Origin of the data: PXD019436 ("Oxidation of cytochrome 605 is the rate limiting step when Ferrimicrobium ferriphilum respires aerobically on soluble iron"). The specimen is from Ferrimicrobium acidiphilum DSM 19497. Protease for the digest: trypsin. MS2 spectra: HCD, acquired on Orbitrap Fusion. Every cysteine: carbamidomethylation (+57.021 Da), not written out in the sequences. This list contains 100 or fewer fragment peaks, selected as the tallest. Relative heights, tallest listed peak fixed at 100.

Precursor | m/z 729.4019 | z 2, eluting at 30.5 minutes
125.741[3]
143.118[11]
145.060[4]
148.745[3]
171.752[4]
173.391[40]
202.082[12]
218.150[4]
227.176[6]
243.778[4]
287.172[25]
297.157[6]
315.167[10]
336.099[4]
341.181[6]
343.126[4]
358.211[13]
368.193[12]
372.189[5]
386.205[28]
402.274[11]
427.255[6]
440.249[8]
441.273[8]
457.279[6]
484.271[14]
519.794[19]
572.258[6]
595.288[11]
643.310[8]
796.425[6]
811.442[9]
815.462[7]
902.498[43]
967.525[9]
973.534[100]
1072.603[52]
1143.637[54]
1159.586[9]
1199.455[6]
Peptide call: SGGIAVASNDAIALAK 0.99
Modified residues: none; Calculated monoisotopic mass: 1456.7886 Da; Bond coverage: 9 of 15; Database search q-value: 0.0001; Protein: Hyaluronan synthase (hyaD1, A0A0D8FVD0); Protein positions: 192-207; Species: Ferrimicrobium acidiphilum; Measured neutral mass: 1456.789 Da; Residues whose order the peaks leave open: S1-G2, N9-I12, A13-L14, A15-K16
Ion assignments:
- 145.060: b2
- 202.082: b3
- 218.150: y2
- 287.172: a4
- 297.157: b4-H2O
- 315.167: b4
- 358.211: a5
- 368.193: b5-H2O
- 372.189: VASN internal
- 386.205: b5
- 402.274: y4
- 815.462: y8
- 902.498: y9
- 973.534: y10
- 1072.603: y11
- 1143.637: y12